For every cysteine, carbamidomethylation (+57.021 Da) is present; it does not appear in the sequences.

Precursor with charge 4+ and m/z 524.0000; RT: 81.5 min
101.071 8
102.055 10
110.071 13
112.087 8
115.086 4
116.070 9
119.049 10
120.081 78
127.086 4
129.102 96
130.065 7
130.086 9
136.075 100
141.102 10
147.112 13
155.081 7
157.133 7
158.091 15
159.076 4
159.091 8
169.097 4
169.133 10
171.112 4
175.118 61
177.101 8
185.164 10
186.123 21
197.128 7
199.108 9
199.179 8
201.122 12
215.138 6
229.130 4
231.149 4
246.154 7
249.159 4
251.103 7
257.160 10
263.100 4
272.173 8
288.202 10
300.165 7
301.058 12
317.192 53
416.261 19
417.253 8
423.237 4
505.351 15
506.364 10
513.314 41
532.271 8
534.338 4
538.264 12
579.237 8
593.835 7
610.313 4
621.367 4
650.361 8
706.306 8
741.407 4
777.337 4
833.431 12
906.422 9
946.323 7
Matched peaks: 136.075 = Y immonium, 120.081 = F immonium, 175.118 = y_1, 317.192 = y_3, 513.314 = y_5, 186.123 = GK internal, 416.261 = y_4, 158.091 = y_1-NH3, 538.264 = b_4, 169.133 = PV-CO internal, 257.160 = y_5²⁺, 906.422 = y_8, 112.087 = R-NH3 immonium, 246.154 = y_2, 197.128 = PV internal, 300.165 = y_3-NH3, 423.237 = b_3, 171.112 = VA internal, 229.130 = y_2-NH3, 263.100 = FD internal
Candidate sequences: {"KFFDANYDGKDYDPVAAR at M+1": 0.90}
Calculated monoisotopic mass: 2090.9698 Da
Bond coverage: 8 of 17
Protein match: Microtubule-associated protein RP/EB family member 1 (MAPRE1, Q15691)
Taxon: Homo sapiens
Precursor neutral mass: 2091.971 Da (M+1 peak)
Stretches of unproven order: K1-F3, A5-K10, D11-D13

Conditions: The sample under study is from Homo sapiens. Sample details: strain: HUVEC (primary human umbilical vein endothelial cells); material: endothelial cells; treatment: interleukin 1-beta; extract: nuclear protein fraction; method: label-free DDA, Q Exactive. Digestion of the proteins employed trypsin. Ions fragmented via HCD.